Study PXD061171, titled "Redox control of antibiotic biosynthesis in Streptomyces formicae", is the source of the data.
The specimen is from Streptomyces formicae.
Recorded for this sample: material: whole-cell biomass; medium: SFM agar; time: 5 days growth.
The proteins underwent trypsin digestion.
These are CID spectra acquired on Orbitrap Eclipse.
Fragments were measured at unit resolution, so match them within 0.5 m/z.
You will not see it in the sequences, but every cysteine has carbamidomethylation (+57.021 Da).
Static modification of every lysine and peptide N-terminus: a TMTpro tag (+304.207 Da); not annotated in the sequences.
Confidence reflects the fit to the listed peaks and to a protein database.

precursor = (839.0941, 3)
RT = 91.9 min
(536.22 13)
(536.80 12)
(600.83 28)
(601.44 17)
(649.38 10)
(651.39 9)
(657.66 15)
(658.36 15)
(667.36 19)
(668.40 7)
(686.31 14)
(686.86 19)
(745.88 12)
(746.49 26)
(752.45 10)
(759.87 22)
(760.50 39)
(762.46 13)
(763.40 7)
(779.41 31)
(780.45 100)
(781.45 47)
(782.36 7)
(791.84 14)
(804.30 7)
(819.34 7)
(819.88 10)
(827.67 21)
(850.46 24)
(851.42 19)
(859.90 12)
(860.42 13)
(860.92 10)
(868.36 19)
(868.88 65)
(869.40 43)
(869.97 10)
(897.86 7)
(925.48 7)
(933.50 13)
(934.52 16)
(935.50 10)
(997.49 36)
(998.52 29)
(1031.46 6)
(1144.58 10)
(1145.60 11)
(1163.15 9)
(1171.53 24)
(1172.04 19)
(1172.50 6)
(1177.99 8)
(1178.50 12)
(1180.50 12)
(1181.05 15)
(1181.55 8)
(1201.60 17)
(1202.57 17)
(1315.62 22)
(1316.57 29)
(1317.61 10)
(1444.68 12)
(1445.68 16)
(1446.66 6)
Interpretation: NFTLPGHENGFFAGATLFDR
ID confidence: 0.99
Monoisotopic mass: 2514.2616 Da | Precursor mass error: -0.5 ppm | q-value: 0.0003 | Protein match: methylmalonate-semialdehyde dehydrogenase (CoA acylating) (KY5_7614, A0A291QM61) | Protein positions: 354-373 | Order not shown by the fragments: N1-T3, T16-D19
Annotation: b4+ at 780.45; b4+ M+1 at 781.45; b13++ at 869.40; y9+ at 997.49; y7+ at 779.41; y9+ M+1 at 998.52; b8++ at 600.83; b19++ at 1171.53; y8+ at 850.46; b11++ at 759.87; y12+ at 1315.62; y16++ at 868.36; b3+ at 667.36; y11++ at 601.44; y11+ at 1201.60; b6+ at 934.52; y14++ at 791.84; b10++ at 686.31; b7++ at 536.22; b4-H2O+ or y7-NH3+ at 762.46; y13+ at 1444.68; y15++ at 819.88; b3-H2O+ or y12-H2O++ at 649.38; y10+ at 1144.58; b6+ M+1 at 935.50; a4+ at 752.45; y5+ at 651.39; b14++ at 897.86; b3+ M+1 at 668.40